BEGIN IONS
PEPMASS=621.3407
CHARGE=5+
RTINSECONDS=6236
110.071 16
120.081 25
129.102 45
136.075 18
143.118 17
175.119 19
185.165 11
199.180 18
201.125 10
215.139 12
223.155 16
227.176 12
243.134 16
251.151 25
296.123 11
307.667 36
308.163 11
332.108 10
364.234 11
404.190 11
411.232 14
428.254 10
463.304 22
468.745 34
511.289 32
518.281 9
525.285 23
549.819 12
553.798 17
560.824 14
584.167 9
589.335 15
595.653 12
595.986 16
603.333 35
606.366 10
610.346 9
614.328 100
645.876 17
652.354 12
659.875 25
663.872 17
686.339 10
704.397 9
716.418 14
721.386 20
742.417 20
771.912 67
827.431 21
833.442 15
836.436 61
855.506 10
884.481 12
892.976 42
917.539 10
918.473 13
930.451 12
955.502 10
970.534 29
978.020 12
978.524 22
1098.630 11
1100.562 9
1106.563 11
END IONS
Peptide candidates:
1. HLIVKDDDIVGILETDDIKDLKPLNDR | high, 99%
PTMs: none; Molecular formula: C136H228N36O46; Calculated mass: 3101.6608 Da; Share of listed intensity explained: 71%; Bonds covered: 21 of 26; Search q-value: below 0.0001; Protein: 20 kDa chaperonin, chloroplastic (KIW84_013778, A0A9D5GY82)
Fragment assignments: 614.328 [y5] | 771.912 [y13^2+] | 836.436 [y14^2+] | 892.976 [y15^2+] | 307.667 [y5^2+] | 603.333 [b11^2+] | 468.745 [b8^2+] | 970.534 [y8] | 659.875 [b12^2+] | 251.151 [b2] | 525.285 [b9^2+] | 978.524 [y17^2+ 13C] | 463.304 [b4] | 827.431 [y14-H2O^2+] | 742.417 [y6] | 721.386 [y12^2+] | 175.119 [y1] | 199.180 [internal-LI-CO] | 663.872 [y11^2+] | 223.155 [a2] | 595.986 [y15^3+ 13C] | 110.071 [immonium H] | 243.134 [internal-LE] | 411.232 [b7^2+] | 716.418 [b13^2+] | 918.473 [b8-H2O] | 215.139 [internal-LE-CO] | 549.819 [y9^2+] | 652.354 [y17^3+] | 227.176 [internal-LI] | 595.653 [y15^3+] | 978.020 [y17^2+] | 1098.630 [y9] | 364.234 [b3] | 404.190 [y3] | 855.506 [y7] | 606.366 [y10^2+] | 332.108 [internal-TDD] | 428.254 [y7^2+]

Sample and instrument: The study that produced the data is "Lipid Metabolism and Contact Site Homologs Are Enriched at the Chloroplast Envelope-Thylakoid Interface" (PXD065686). The sample was sourced from Lathyrus oleraceus. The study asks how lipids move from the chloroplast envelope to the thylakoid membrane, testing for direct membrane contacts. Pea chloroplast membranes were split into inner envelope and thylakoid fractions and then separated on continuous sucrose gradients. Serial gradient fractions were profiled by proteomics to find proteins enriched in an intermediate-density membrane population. Sample conditions: material: chloroplast membrane fraction; extract: sucrose gradient membrane fraction, in-gel tryptic digest. The enzyme used for digestion was trypsin. MS/MS acquired on Orbitrap Eclipse.